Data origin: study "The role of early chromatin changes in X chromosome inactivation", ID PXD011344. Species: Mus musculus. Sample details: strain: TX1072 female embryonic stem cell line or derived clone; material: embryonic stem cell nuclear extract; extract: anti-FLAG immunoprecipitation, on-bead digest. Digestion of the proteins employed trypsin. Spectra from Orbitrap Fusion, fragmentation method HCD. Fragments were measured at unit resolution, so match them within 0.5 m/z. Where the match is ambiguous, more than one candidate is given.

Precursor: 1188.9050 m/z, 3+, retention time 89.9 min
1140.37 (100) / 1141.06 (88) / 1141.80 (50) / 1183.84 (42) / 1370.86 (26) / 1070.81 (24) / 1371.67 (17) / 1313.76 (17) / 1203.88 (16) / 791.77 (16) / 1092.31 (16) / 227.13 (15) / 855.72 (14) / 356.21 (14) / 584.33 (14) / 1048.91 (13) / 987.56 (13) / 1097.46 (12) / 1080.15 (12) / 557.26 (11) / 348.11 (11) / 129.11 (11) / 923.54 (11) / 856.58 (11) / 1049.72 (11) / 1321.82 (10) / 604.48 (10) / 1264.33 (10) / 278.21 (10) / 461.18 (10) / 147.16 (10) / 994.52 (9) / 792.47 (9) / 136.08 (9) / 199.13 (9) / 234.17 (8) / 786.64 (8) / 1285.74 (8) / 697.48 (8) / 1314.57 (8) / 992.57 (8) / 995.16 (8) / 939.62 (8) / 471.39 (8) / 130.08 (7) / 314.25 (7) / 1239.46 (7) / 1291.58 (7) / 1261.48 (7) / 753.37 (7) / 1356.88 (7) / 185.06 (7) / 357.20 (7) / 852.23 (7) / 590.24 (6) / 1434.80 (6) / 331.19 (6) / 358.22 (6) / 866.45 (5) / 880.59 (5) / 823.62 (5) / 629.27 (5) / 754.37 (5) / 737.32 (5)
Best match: LLEIDLKNGYGFVEFEDSRDADDAVYELNSK
Estimated probability: 99%
Other possibilities: none in contention
PTMs: none; Formula: C158H238N38O56; Calculated monoisotopic mass: 3563.6944 Da; Mass error: -0.3 ppm; Bond coverage: 17 of 30; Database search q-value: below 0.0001; Source protein: Serine/arginine-rich splicing factor 6 (Srsf6, Q3TWW8); Location: 28-58; Organism: Mus musculus; Observed mass: 3563.693 Da; Order not fixed by the main ion series: I4-D5, G9-Y10, G11-E14, F15-D17, S18-D22, A24-V25
Peak annotations: 129.11 y1-H2O; 136.08 imm. Y; 147.16 y1; 199.13 a2; 227.13 b2; 234.17 y2; 331.19 y3-NH3; 348.11 y3; 356.21 b3; 461.18 y4; 584.33 b5; 590.24 y5; 697.48 b6; 753.37 y6; 791.77 y14²⁺; 923.54 y8; 939.62 b8; 987.56 y17²⁺; 994.52 y26³⁺; 1070.81 y28³⁺; 1140.37 b30³⁺; 1203.88 y21²⁺; 1264.33 b22²⁺; 1313.76 y23²⁺; 1321.82 b23²⁺; 1370.86 y24²⁺